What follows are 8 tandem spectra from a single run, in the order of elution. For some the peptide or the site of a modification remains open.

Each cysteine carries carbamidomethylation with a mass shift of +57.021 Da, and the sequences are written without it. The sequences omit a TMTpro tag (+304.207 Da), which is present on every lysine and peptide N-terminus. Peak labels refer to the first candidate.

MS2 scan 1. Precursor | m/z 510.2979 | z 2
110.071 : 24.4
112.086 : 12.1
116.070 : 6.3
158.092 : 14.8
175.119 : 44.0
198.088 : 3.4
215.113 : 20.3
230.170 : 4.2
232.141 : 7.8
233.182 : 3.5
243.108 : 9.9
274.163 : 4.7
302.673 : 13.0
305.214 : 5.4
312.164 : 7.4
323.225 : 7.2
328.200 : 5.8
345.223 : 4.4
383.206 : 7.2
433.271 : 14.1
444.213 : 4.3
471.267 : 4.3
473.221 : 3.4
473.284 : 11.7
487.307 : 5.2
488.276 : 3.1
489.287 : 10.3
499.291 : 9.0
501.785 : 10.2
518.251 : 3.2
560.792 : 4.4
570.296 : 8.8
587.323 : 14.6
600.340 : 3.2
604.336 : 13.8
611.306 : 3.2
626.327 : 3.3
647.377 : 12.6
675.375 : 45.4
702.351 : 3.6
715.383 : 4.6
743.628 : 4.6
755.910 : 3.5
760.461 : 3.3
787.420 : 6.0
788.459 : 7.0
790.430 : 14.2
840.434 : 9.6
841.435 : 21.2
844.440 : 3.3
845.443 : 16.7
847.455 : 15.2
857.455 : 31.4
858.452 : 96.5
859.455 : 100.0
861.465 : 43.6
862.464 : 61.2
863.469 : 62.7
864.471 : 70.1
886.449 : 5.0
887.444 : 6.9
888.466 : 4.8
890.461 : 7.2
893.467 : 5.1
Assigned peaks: 112.086 -> imm R-NH3, 158.092 -> y1-NH3, 175.119 -> y1, 215.113 -> y2-NH3, 232.141 -> y2, 243.108 -> int. NGA, 305.214 -> tag ion, 328.200 -> y3-NH3, 345.223 -> y3, 433.271 -> b1, 473.284 -> y5, 501.785 -> parent-NH3^2, 570.296 -> y6-NH3, 587.323 -> y6, 604.336 -> b3, 647.377 -> a4, 675.375 -> b4, 760.461 -> a5, 788.459 -> b5
Leading candidate: QNGAIGR
Reliability: almost certain, 99%
Mods: only the fixed ones; Formula: C36[13C]7H75N13[15N]2O13; Calculated monoisotopic mass: 1018.5844 Da; Cleavages seen: 6 of 6

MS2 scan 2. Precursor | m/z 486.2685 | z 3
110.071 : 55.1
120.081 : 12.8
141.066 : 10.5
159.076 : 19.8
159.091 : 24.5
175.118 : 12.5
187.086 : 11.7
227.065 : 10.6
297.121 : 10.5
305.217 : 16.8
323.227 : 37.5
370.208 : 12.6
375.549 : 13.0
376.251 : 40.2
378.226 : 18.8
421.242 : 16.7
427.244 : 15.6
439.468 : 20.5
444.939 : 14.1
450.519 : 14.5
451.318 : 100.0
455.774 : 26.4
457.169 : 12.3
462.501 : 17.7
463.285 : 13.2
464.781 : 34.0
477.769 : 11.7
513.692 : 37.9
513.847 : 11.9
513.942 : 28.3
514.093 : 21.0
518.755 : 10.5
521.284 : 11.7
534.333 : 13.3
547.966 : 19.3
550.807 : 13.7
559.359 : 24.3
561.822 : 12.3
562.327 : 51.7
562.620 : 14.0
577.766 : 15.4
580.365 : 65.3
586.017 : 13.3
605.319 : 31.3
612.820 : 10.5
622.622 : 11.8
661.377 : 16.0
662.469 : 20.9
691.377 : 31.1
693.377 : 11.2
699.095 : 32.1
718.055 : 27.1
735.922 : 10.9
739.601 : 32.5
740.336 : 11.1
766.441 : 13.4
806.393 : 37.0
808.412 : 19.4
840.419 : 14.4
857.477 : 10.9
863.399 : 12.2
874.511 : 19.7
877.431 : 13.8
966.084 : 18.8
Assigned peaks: 159.091 -> imm W, 376.251 -> b1, 451.318 -> y1, 534.333 -> a2, 562.327 -> b2, 580.365 -> y2, 691.377 -> b3, 766.441 -> y4, 806.393 -> b4, 877.431 -> b5
Leading candidate: AWEDAEK
Reliability: almost certain, 98%
Mods: only the fixed ones; Formula: C53[13C]14H103N11[15N]4O20; Calculated monoisotopic mass: 1455.7855 Da; Cleavages seen: 6 of 6

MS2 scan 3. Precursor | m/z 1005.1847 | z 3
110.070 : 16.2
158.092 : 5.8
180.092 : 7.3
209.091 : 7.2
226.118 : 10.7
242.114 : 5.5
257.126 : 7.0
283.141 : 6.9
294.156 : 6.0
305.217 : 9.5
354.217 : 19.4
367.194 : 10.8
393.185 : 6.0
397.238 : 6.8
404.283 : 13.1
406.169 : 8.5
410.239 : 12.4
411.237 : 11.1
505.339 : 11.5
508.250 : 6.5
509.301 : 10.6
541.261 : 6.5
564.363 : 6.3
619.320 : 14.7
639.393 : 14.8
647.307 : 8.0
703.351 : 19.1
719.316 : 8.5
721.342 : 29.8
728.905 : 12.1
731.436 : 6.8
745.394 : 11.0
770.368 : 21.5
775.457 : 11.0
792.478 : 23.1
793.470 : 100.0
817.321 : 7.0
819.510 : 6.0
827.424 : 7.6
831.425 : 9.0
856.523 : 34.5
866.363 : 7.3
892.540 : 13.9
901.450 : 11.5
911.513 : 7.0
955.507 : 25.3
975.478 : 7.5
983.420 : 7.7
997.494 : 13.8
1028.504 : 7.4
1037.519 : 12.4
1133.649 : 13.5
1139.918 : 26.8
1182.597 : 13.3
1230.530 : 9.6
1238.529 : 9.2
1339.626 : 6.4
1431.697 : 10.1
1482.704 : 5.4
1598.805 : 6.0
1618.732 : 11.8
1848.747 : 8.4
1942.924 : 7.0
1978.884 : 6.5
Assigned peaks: 283.141 -> int. QGP, 397.238 -> y5^2, 508.250 -> int. PQGPQ, 639.393 -> y3, 728.905 -> y12^2, 775.457 -> y5-H2O, 793.470 -> y5, 892.540 -> y6, 1182.597 -> b11-H2O, 1482.704 -> b14-H2O
Leading candidate: GAAGAGLDGPEGDQGPQGPQGVPGTSK
Reliability: about even, 60%

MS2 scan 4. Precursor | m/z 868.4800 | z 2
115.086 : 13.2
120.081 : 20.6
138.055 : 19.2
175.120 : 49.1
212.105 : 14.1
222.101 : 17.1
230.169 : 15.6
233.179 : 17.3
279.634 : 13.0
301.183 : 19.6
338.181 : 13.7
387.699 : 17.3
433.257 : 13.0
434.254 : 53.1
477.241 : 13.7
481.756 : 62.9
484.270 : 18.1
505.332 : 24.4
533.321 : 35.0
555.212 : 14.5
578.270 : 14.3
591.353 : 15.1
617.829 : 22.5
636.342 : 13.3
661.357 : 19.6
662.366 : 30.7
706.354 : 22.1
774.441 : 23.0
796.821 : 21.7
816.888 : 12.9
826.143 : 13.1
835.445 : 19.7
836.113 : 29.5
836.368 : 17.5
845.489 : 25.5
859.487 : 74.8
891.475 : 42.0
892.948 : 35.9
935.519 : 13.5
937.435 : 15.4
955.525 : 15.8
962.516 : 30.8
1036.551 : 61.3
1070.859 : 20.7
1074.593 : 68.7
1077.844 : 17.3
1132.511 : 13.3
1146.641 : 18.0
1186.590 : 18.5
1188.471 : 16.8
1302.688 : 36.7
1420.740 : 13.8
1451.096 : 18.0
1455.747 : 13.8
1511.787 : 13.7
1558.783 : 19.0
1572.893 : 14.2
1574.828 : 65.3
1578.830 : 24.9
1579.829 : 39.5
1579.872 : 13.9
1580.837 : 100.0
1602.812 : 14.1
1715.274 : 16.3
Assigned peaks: 175.120 -> y1, 434.254 -> b1, 477.241 -> y4, 505.332 -> a2, 533.321 -> b2, 661.357 -> y6, 662.366 -> b3, 774.441 -> y7, 845.489 -> y8, 859.487 -> parent-H2O^2, 891.475 -> b5, 955.525 -> y9-H2O, 962.516 -> b6, 1074.593 -> y10, 1146.641 -> b8, 1186.590 -> y11-NH3, 1302.688 -> y12
Leading candidate: EVETQALALSTNR
Reliability: almost certain, 99%
Mods: only the fixed ones; Formula: C67[13C]7H127N19[15N]2O26; Calculated monoisotopic mass: 1734.9437 Da; Cleavages seen: 9 of 12

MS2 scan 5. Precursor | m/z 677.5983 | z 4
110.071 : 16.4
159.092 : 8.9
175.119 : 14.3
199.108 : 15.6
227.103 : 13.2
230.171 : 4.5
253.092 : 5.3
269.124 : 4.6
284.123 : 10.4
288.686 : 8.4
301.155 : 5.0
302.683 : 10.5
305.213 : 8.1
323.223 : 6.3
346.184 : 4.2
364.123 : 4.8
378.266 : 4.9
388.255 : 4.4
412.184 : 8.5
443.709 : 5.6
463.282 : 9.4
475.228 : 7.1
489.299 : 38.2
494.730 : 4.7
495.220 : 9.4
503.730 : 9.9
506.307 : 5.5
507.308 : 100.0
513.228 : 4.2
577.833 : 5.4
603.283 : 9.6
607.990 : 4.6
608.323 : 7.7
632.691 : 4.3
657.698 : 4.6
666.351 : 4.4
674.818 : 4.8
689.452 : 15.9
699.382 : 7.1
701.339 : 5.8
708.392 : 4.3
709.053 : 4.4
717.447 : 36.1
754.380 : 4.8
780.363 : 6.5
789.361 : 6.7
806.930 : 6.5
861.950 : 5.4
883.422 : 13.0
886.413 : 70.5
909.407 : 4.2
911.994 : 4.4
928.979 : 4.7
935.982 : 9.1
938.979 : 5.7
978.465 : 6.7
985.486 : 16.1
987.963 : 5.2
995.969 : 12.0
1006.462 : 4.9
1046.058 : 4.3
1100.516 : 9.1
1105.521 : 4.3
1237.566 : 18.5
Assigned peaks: 110.071 -> imm H, 159.092 -> imm W, 175.119 -> y1, 199.108 -> int. TP, 227.103 -> int. PE, 253.092 -> int. HD, 284.123 -> int. PEG, 305.213 -> tag ion, 346.184 -> y3, 378.266 -> a1, 412.184 -> int. PEGQ, 443.709 -> y7^2, 475.228 -> y4, 489.299 -> b2-H2O, 507.308 -> b2, 513.228 -> int. PEGQT, 603.283 -> y5, 689.452 -> a4, 717.447 -> b4, 789.361 -> y6, 861.950 -> b13^2, 886.413 -> y7, 985.486 -> y8, 995.969 -> y17^2, 1100.516 -> y9, 1237.566 -> y10
Leading candidate: TTPLPEGQTLQHDVPWQEGNR
Reliability: almost certain, 99%
Mods: only the fixed ones; Formula: C112[13C]7H184N32[15N]2O38; Calculated monoisotopic mass: 2706.3686 Da; Cleavages seen: 11 of 20

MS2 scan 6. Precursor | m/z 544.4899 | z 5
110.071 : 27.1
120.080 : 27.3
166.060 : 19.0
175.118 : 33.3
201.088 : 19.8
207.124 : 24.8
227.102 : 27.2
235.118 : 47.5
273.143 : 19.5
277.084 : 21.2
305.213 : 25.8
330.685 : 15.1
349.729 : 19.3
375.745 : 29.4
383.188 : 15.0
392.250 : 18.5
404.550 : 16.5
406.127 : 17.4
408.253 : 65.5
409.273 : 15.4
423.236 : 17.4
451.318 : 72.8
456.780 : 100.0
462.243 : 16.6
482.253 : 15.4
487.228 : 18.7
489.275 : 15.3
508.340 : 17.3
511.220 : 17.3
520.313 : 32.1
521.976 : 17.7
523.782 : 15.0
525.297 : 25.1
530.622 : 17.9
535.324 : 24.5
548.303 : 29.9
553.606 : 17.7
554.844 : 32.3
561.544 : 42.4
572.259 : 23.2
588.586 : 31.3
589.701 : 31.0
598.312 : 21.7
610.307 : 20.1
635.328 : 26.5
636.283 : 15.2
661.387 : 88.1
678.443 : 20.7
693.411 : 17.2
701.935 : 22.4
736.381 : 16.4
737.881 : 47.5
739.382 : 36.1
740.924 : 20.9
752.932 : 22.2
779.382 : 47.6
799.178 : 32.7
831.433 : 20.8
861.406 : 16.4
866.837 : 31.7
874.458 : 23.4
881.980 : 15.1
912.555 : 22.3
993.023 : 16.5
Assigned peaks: 110.071 -> imm H, 305.213 -> tag ion, 392.250 -> b1, 406.127 -> int. EM[+15.9949]E, 408.253 -> y4^2, 451.318 -> y1, 456.780 -> y5^2, 462.243 -> int. PHNI, 554.844 -> y7^2, 635.328 -> b3, 678.443 -> y3, 779.382 -> b5, 874.458 -> b6-H2O, 912.555 -> y5
Leading candidate: SQDSGIAEM[+15.9949]EELPVPHNIK
Reliability: almost certain, 99%
Mods: oxidation on M9; Formula: C105[13C]14H194N26[15N]4O39S; Calculated monoisotopic mass: 2717.4191 Da; Cleavages seen: 8 of 18

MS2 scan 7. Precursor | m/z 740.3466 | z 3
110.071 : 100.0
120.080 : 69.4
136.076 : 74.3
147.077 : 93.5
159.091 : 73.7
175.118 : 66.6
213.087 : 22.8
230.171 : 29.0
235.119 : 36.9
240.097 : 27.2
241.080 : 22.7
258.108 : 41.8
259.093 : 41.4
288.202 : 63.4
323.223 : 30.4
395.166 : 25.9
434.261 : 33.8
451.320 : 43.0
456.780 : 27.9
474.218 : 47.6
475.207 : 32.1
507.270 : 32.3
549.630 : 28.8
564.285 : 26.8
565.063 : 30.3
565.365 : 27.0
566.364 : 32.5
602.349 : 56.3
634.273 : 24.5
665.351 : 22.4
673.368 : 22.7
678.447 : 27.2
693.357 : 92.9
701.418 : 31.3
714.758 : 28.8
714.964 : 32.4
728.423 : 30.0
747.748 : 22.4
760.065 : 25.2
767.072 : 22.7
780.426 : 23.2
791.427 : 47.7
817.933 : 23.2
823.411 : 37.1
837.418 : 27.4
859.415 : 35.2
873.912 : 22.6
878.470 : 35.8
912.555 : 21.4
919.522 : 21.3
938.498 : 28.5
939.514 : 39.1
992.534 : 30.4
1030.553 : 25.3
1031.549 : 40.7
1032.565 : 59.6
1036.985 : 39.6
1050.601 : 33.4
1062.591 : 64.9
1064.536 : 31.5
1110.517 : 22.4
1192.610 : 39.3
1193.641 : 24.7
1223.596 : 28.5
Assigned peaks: 110.071 -> imm H, 147.077 -> y1, 159.091 -> imm W, 258.108 -> y2-H2O, 259.093 -> y2-NH3, 395.166 -> int. QHE, 474.218 -> y4, 507.270 -> b2, 665.351 -> a3, 693.357 -> b3, 1036.985 -> b15^2, 1110.517 -> b7, 1223.596 -> b8
Leading candidate: DSWWSSGLQHEQPTEQ
Reliability: highly likely, 90%
Mods: only the fixed ones; Formula: C91[13C]7H140N24[15N]2O33; Calculated monoisotopic mass: 2218.0252 Da; Cleavages seen: 6 of 15

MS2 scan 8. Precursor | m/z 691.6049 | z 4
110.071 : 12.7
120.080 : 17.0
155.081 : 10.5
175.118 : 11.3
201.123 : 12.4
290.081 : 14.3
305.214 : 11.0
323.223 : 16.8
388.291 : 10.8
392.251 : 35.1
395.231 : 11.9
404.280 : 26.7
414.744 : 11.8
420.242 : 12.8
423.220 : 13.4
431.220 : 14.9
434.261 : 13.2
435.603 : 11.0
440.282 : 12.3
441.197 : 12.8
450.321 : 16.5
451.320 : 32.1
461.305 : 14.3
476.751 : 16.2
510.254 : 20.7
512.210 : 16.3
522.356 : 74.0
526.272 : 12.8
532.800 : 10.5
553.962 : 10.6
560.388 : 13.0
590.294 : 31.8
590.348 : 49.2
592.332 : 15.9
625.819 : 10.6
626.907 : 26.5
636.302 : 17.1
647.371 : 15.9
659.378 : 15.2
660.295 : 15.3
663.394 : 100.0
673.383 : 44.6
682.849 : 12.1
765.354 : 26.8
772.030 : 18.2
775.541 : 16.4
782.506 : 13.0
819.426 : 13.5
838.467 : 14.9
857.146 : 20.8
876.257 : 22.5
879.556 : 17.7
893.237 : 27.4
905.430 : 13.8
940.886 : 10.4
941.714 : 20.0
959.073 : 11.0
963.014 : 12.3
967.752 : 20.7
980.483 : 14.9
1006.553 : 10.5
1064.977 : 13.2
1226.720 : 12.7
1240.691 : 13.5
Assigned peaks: 120.080 -> imm F, 305.214 -> tag ion, 440.282 -> y5^2, 451.320 -> y1, 522.356 -> y2, 782.506 -> y4, 819.426 -> y12-H2O^2, 879.556 -> y5, 980.483 -> b7
Leading candidate: ATGEESTQAEISCESPFLAK
Reliability: highly likely, 90%
Mods: only the fixed ones; Formula: C106[13C]14H193N25[15N]4O42S; Calculated monoisotopic mass: 2762.3930 Da; Cleavages seen: 5 of 19

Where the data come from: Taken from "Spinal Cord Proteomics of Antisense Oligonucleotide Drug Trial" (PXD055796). The material is from Homo sapiens. Recorded for this sample: run type: fraction series; material: spinal cord tissue; extract: high-pH reversed-phase peptide fraction; fraction: 60. For digestion, trypsin was used. Instrument and fragmentation method: Orbitrap Astral, HCD.